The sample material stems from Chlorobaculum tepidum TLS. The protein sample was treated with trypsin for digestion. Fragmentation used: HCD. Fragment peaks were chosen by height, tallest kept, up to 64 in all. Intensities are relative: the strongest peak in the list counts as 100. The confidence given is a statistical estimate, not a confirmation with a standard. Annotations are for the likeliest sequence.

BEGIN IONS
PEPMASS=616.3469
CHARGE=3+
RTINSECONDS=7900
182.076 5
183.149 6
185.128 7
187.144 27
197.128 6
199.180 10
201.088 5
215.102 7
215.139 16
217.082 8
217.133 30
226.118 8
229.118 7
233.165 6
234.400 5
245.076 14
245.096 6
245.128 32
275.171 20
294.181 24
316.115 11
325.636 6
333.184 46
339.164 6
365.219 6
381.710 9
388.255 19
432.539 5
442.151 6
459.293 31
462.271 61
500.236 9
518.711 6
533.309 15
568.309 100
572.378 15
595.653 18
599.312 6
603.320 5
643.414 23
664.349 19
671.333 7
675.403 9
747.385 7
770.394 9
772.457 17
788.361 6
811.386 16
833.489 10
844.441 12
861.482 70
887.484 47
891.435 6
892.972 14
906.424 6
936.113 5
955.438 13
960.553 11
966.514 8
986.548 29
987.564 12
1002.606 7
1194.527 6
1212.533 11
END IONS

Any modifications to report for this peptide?
No modification to report.

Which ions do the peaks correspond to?
185.128 -> AI internal, 197.128 -> VP internal, 201.088 -> EA internal, 215.102 -> DV internal, 217.082 -> DE-CO internal, 226.118 -> b4-H2O^2, 245.076 -> DE internal, 275.171 -> y3, 294.181 -> VPP internal, 316.115 -> DEA internal, 333.184 -> b6^2, 381.710 -> b7^2, 388.255 -> y4, 459.293 -> y5, 568.309 -> b5, 572.378 -> y6, 643.414 -> y7, 772.457 -> y8, 833.489 -> a8, 861.482 -> b8, 887.484 -> y9, 960.553 -> b9, 986.548 -> y10

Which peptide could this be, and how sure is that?
KPQDVPPVVDEAIAIGAK
ID confidence: confident, 99%

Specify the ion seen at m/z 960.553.
At m/z 960.553 the ion is b9, which denotes the first 9 residues (KPQDVPPVV), charge 1+.

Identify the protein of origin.
CoA-binding domain-containing protein (CT1344, Q8KCR9), residues 78 to 95.